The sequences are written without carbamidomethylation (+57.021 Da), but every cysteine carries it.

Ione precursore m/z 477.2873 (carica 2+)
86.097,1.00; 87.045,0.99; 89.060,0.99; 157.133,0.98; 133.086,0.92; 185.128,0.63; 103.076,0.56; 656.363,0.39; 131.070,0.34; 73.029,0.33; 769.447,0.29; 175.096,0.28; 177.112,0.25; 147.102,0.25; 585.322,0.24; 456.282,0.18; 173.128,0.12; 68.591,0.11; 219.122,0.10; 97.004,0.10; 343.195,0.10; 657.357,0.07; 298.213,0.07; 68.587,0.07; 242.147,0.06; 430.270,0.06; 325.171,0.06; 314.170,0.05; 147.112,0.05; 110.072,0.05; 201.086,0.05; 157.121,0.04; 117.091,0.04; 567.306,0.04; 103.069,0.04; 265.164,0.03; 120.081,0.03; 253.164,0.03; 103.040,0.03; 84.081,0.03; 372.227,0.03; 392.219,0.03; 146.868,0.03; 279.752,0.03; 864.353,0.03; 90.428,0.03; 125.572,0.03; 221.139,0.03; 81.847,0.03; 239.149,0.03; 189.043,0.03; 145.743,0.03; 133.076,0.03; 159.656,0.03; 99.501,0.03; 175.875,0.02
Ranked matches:
* AILAELTGR(+10.01) [0.99]
Modifications: a heavy SILAC label on R9
Monoisotopic mass: 952.5581 Da
Error: +2.0 ppm
Intensity explained: 38%
Protein's organism: Mus musculus
Measured neutral mass: 952.560 Da
Fragment ions: Imm-L/I 86.097; a2 157.133; b2 185.128; y2 242.147; b3 298.213; internal LAE 314.170; y3 343.195; y4 456.282; y5-H2O 567.306; y5 585.322; y6 656.363; b8 769.447

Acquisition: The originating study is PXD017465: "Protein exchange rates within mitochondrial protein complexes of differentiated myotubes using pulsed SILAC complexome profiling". This sample is of Mus musculus origin. Sample details: strain: C2C12; material: differentiated myotubes, mitochondrial fraction; treatment: pulsed SILAC heavy arginine and lysine; time: 6 hours labelling. Protease for the digest: trypsin. The instrument in this experiment was Q Exactive; ions were fragmented by HCD.